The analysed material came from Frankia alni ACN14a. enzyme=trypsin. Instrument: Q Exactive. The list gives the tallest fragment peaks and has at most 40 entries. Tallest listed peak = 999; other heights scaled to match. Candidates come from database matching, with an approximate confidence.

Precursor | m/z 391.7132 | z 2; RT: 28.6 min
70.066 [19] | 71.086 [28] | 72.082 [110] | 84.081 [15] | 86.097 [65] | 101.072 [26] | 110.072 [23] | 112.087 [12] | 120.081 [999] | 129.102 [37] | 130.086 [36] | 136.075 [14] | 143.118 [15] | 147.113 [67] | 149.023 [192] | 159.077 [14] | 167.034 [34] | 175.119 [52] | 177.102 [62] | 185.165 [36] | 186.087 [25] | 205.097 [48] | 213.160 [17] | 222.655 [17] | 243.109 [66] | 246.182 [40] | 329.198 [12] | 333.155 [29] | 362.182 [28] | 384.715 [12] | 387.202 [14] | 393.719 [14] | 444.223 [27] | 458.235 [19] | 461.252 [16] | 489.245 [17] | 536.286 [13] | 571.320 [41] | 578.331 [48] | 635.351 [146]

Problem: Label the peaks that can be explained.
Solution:
147.113 y1
246.182 y2
578.331 y5
635.351 y6
205.097 b2
129.102 y1-H2O
130.086 y1-NH3
177.102 a2
186.087 internal GQ
243.109 internal GGQ
333.155 internal GQF
72.082 imm(V)
84.081 imm(K-NH3)
101.072 imm(Q)
120.081 imm(F)

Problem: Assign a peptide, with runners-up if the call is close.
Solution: FGGQFVK (almost certain)